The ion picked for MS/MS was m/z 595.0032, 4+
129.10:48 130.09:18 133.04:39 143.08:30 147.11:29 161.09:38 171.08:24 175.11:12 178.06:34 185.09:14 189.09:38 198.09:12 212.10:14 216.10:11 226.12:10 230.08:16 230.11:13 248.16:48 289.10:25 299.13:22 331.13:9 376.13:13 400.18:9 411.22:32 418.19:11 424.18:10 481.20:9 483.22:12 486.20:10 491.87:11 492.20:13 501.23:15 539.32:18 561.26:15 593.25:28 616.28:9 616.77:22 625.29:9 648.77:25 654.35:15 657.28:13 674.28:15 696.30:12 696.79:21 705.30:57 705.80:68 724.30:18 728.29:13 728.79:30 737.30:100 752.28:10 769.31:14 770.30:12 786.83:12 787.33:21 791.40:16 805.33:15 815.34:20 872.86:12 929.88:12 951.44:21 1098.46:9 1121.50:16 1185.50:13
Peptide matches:
* STQTTNDGVC[+57.0215]QSM[+15.9949]C[+57.0215]HDKYTK, 99%
Monoisotopic mass: 2375.9780 Da
Precursor neutral mass: 2375.984 Da
Order not shown by the fragments: S1-T2, Q3-T4
Fragment assignments:
- 129.10: y1-H2O
- 130.09: y1-NH3
- 133.04: immonium C(cam)
- 147.11: y1
- 161.09: a2
- 171.08: b2-H2O
- 189.09: b2
- 198.09: int(TN-H2O)
- 212.10: int(TQ-H2O)
- 216.10: int(TN)
- 230.08: int(ND)
- 230.11: int(TQ)
- 248.16: y2
- 289.10: int(C[+57.0215]Q)
- 299.13: b3-H2O
- 331.13: int(TND)
- 376.13: int(C[+57.0215]QS)
- 400.18: b4-H2O
- 411.22: y3
- 418.19: b4
- 491.87: y11³⁺
- 492.20: y11³⁺ M+1
- 501.23: b5-H2O
- 539.32: y4
- 561.26: y9-CH4SO²⁺
- 593.25: y9²⁺
- 625.29: y10-CH4SO²⁺
- 648.77: y10-NH3²⁺
- 654.35: y5
- 657.28: y10²⁺
- 705.30: y11-CH4SO²⁺
- 705.80: y11-CH4SO²⁺ M+1
- 728.29: y11-H2O²⁺
- 728.79: y11-NH3²⁺
- 737.30: y11²⁺
- 786.83: y12²⁺
- 787.33: b8-H2O
- 791.40: y6
- 805.33: b8
- 815.34: y13²⁺
- 872.86: y14²⁺
- 929.88: y15²⁺
- 951.44: y7
- 1098.46: y8
- 1121.50: y9-CH4SO
- 1185.50: y9

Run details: Taxonomy: Homo sapiens. Sample conditions: clinical group: histologically normal; time: fetal; material: testis; extract: basic reversed-phase peptide fractionation; method: basic reversed-phase fractionation, LTQ Orbitrap Elite; fraction: 08. Proteolysis: trypsin. Ion dissociation was performed by HCD.